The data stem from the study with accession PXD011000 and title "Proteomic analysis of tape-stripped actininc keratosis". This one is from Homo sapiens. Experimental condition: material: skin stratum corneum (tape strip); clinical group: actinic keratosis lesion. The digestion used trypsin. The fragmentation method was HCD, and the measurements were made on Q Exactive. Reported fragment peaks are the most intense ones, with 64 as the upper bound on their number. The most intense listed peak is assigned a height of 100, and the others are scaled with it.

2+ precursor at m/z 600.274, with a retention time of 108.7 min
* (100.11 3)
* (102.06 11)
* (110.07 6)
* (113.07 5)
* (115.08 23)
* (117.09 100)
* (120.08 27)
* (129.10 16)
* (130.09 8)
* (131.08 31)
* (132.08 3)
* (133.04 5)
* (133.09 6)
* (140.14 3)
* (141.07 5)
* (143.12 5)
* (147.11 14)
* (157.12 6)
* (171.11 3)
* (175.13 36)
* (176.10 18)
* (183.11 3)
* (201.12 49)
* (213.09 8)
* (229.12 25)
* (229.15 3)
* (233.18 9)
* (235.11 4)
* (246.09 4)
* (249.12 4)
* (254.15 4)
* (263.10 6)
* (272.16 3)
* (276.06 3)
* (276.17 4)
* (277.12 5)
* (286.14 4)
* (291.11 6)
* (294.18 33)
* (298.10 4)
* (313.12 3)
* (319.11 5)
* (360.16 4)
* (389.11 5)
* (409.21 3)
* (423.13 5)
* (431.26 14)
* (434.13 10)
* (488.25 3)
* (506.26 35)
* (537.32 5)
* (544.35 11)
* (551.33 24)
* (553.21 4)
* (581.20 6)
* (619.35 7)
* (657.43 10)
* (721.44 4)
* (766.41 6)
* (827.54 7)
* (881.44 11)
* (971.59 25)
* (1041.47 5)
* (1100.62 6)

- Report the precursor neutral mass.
  In daltons, 1198.533, from (m/z − 1.00728) × 2.

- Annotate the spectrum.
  {"y1 +K": 147.11, "y2 +F": 294.18, "y3 +D": 409.21, "y4 +P": 506.26, "y5 +L": 619.35, "y6 +F": 766.41, "y7 +D": 881.44, "y8 +C[Carbamidomethyl]": 1041.47, "b2 +[Carbamidomethyl]-TC[Carbamidomethyl]": 319.11, "b3 +D": 434.13, "b4 +F": 581.20, "y1-H2O": 129.10, "y1-NH3": 130.09, "y2-H2O": 276.17, "y4-H2O": 488.25, "a1": 131.08, "a2": 291.11, "a4": 553.21, "int(PDF)": 360.16, "int(C[Carbamidomethyl]DF)": 423.13, "imm(F)": 120.08, "imm(C(cam))": 133.04}

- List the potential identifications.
  [Carbamidomethyl]-TC[Carbamidomethyl]DFLPDFK (prob. 90%)

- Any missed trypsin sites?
  None were missed.

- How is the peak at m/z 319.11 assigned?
  Assignment for m/z 319.11: b2, i.e. the first 2 residues (TC), charge 1+.

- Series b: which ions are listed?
  b2, b3 and b4.

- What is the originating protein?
  Serpin B8 (SERPINB8, P50452), residues 97 to 105.